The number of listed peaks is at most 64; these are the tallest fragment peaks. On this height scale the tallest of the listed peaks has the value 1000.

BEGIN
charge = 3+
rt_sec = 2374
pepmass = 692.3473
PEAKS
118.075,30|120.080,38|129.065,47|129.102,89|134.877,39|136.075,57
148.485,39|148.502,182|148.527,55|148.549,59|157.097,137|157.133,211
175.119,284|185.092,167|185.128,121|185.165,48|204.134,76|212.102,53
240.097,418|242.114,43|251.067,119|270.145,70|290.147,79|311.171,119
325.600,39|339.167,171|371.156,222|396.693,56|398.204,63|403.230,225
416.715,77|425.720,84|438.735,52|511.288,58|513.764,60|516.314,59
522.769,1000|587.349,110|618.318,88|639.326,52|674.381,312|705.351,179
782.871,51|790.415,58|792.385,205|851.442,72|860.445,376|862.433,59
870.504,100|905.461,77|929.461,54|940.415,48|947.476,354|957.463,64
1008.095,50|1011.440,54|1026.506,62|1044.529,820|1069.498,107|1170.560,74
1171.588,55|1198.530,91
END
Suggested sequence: [Formyl]-LQQLKDETGELSSADEKR - 40%; or another sequence or form - 60%
Labelled peaks: 175.119 y1, 270.145 b2, 396.693 y7^2, 398.204 b3, 511.288 b4, 618.318 y5, 705.351 y6, 782.871 y14^2, 792.385 y7, 905.461 y8, 1170.560 b10

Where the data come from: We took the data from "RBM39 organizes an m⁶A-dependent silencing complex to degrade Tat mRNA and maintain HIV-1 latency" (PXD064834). The biological material was derived from Homo sapiens. The study looks for host proteins that bind HIV-1 Tat RNA and help maintain latency. In latently infected J-Lat 10.6 cells, a biotinylated Tat-specific RNA probe was used for pull-down and compared with a control RNA probe. Bound proteins were identified by LC-MS/MS. Sample details: strain: J-Lat 10.6 (latently HIV-1-infected Jurkat); material: cell lysate; extract: RNA pull-down eluate. Digestion protease: trypsin. Spectra were acquired by HCD fragmentation; the instrument was Orbitrap Fusion Lumos.